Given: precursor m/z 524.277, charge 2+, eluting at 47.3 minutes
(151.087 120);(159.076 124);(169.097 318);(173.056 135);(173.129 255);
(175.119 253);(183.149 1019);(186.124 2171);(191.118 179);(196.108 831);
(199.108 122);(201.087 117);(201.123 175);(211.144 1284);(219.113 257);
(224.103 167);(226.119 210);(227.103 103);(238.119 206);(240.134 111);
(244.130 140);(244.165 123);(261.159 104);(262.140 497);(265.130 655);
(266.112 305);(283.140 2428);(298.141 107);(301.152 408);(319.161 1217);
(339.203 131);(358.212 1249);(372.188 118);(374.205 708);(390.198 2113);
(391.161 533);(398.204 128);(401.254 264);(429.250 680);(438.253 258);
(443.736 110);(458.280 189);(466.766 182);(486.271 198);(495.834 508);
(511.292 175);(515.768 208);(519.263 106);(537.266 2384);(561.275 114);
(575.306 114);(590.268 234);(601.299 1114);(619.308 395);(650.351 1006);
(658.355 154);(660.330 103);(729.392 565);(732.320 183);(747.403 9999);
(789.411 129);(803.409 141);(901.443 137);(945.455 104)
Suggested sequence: DGKPLFAGDK
Assignment confidence: 0.99
Elemental formula: C47H74N12O15
Theoretical neutral mass: 1046.5397 Da
Intensity explained: 82%
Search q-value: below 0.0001
Stretches of unproven order: none
Ions assigned: y_7 (747.403), b_3-H2O (283.140), y_5 (537.266), int(GK) (186.124), y_4 (390.198), int(PL) (211.144), int(PLF) (358.212), y_3 (319.161), int(PLFAGD) (601.299), int(PL-CO) (183.149), y_6 (650.351), y_7(2+) (374.205), y_8-H2O(2+) (429.250), b_7 (729.392), int(FAGD) (391.161), y_2 (262.140), b_3 (301.152), y_8(2+) (438.253), int(FA) (219.113), prec-NH3(2+) (515.768), int(PLFAG) (486.271), y_9(2+) (466.766), int(FA-CO) (191.118), b_5 (511.292), b_6 (658.355), y_2-H2O (244.130), b_9 (901.443), b_2 (173.056), b_4 (398.204), y_4-H2O (372.188), int(LF) (261.159)

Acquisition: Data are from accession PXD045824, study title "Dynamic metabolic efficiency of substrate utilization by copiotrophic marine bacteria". The study covers Alteromonas macleodii and Ruegeria pomeroyi DSS-3. Sample conditions: strain: DSS-3; material: cells; medium: acetate. Digestion: trypsin. Instrument of acquisition: Orbitrap Fusion.